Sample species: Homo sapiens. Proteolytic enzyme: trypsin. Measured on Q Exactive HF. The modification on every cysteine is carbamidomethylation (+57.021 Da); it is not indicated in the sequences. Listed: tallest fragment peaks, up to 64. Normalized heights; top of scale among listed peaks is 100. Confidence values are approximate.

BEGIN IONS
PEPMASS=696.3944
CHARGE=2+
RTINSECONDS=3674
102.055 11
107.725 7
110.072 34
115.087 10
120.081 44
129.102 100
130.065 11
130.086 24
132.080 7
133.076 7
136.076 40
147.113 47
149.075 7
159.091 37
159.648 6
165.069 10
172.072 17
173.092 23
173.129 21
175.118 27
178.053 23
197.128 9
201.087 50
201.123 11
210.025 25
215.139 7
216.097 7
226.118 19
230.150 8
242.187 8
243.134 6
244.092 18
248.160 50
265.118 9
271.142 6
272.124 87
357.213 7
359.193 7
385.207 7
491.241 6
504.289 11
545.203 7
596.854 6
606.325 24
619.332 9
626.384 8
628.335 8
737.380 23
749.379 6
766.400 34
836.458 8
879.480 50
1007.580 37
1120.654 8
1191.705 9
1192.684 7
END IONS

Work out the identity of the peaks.
147.113 [y1 +K], 248.160 [y2 +T], 619.332 [y5 +LEE], 766.400 [y6 +F], 879.480 [y7 +L], 1007.580 [y8 +K], 504.289 [y8^2], 1120.654 [y9 +L], 1191.705 [y10 +A], 201.087 [b2 +AE], 272.124 [b3 +A], 385.207 [b4 +L], 626.384 [b6 +KL], 129.102 [y1-H2O], 130.086 [y1-NH3], 230.150 [y2-H2O], 359.193 [y3-H2O], 749.379 [y6-NH3], 173.092 [a2], 357.213 [a4], 215.139 [int(LE-CO)], 242.187 [int(LK)], 243.134 [int(LE)], 102.055 [immonium E], 120.081 [immonium F]

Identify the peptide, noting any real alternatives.
#1 AEALKLFLEETK, probability 0.99

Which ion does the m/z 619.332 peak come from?
m/z 619.332 is due to y5, that is, the last 5 residues (LEETK), charge 1+.

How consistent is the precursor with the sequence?
The m/z should be 696.3927 in theory, so the error is +2.5 ppm.

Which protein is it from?
Apolipoprotein B-100 (APOB, P04114), residues 2463 to 2474.

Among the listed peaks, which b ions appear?
b2, b3, b4 and b6.